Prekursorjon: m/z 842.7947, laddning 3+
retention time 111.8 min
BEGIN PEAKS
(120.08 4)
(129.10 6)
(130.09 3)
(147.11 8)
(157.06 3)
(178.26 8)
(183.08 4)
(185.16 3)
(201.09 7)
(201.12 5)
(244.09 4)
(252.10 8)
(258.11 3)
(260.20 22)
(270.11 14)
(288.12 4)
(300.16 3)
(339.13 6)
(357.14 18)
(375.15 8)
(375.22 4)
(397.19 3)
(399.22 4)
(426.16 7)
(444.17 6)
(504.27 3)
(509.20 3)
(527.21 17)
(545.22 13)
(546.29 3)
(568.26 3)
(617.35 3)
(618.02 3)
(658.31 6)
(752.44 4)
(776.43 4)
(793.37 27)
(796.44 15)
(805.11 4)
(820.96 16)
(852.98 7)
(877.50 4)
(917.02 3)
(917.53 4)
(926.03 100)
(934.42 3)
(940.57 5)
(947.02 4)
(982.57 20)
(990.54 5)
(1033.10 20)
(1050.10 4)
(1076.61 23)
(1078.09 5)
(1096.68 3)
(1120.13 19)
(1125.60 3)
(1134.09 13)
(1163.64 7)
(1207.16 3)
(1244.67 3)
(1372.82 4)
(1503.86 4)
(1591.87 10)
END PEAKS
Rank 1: (+42.01)-ASSSSTLPLHMYIRPLIIEDLK 99%
Modified residues: acetylation on the N-terminus
Calculated mass: 2525.3563 Da
Precursor mass error: +2.3 ppm
Cleavages seen: 18 of 21
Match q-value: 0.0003
From protein: Polyamine N-acetyltransferase 1 (PAA1, Q12447)
Location: 2-23
Observed mass: 2525.362 Da
Residues the ladder does not order: Y12-I13, P15-I17
Ions assigned: 129.10: y1-H2O, 130.09: y1-NH3, 147.11: y1, 183.08: b2-H2O, 201.09: b2, 260.20: y2, 270.11: b3-H2O, 288.12: b3, 357.14: b4-H2O, 375.15: b4, 375.22: y3, 399.22: int. STLP, 444.17: b5-H2O, 504.27: y4, 545.22: b6-H2O, 617.35: y5, 658.31: b7-H2O, 752.44: y12(2+), 805.11: y21(3+), 820.96: y13(2+), 877.50: y14(2+), 917.02: y15-H2O(2+), 917.53: y15-H2O(2+) iso1, 926.03: y15(2+), 940.57: y8, 982.57: y16(2+), 1033.10: y17(2+), 1076.61: y18(2+), 1096.68: y9, 1120.13: y19(2+), 1134.09: b20(2+), 1163.64: y20(2+), 1207.16: y21(2+), 1372.82: y11, 1503.86: y12

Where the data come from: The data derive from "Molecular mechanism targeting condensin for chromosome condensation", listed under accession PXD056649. Species: Saccharomyces cerevisiae. The sample: material: recombinant full-length Sgo1 with condensin holo-complex; treatment: BS3 crosslinking; extract: gel band, GluC then trypsin digest. Protein cleavage by trypsin. For these measurements the instrument was Orbitrap Fusion Lumos.